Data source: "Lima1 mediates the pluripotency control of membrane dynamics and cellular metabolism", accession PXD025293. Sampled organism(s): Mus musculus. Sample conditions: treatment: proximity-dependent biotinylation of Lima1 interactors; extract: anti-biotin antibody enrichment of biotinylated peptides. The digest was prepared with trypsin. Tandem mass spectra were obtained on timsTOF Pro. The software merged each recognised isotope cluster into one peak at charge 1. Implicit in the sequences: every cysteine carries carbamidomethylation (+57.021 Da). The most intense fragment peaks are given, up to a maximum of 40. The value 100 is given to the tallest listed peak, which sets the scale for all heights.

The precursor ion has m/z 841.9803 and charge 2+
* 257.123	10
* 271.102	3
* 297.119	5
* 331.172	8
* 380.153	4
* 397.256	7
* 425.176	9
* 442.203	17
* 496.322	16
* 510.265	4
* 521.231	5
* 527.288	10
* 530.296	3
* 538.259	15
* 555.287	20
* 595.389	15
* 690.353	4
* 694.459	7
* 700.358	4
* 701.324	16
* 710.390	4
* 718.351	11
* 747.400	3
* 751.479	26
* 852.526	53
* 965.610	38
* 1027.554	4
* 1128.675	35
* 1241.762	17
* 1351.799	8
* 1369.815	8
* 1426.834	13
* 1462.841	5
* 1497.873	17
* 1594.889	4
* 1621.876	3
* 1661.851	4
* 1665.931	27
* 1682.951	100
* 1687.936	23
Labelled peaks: y3 at 397.256; y4 at 496.322; y5 at 595.389; y6 at 694.459; y7 at 751.479; y8 at 852.526; y9 at 965.610; y10 at 1128.675; y11 at 1241.762; y12 at 1369.815; y13 at 1426.834; y14 at 1497.873; b3 at 257.123; b5 at 442.203; b6 at 555.287; b7 at 718.351; y12-H2O at 1351.799; y15-NH3 at 1594.889; b4-NH3 at 297.119; b5-NH3 at 425.176; b6-NH3 at 538.259; b7-NH3 at 701.324; a6 at 527.288; a7 at 690.353; prec at 1682.951
Leading candidate: ANAGQLYLTGVVVLHK, probability 99%
Monoisotopic mass: 1681.9515 Da
Bond coverage: 12 of 15
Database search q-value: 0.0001
Source protein: U4/U6 small nuclear ribonucleoprotein Prp3 (Prpf3, Q922U1)
Protein positions: 562-577
Precursor neutral mass: 1681.946 Da
Residues whose order the peaks leave open: A1-N2, L14-K16